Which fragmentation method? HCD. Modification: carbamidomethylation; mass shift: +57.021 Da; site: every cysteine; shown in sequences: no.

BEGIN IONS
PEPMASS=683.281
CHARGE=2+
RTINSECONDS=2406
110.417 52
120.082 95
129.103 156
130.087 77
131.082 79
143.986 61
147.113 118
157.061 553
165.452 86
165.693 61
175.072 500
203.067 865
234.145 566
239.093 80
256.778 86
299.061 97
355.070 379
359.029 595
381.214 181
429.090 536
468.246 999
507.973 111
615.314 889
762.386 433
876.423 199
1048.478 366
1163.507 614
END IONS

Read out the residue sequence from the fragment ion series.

Charge 2+ and m/z 683.281 put the neutral mass of the precursor at 1364.547 Da.

y ladder from the C-terminus, baseline water + proton = 19.018:
y1 147.113: +128.095 = K
y2 234.145: +87.032 = S
y3 381.214: +147.069 = F
y4 468.246: +87.032 = S
y5 615.314: +147.068 = F
y6 762.386: +147.072 = F
y7 876.423: +114.037 = N
y9 1048.478: +172.055 = a gap that may be D + G (this step gives no order)
y10 1163.507: +115.029 = D
Mass difference, last y ion to MH+: 202.05 = a gap that may be D + S (this step gives no order)

Combined: {202.05}D{172.055}NFFSFSK. These steps give only the mass of each gap.

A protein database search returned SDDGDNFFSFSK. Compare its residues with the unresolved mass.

The gap of 202.05 is SD, calculated 202.059.
The gap of 172.055 is GD, calculated 172.048.
Calculated mass 1364.552 Da; observed 1364.547 Da.

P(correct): 99%
Fragment ions: 147.113 [y1], 234.145 [y2], 381.214 [y3], 468.246 [y4], 615.314 [y5], 762.386 [y6], 876.423 [y7], 1048.478 [y9], 1163.507 [y10], 203.067 [b2], 129.103 [y1-H2O], 130.087 [y1-NH3], 175.072 [a2], 120.082 [Imm-F]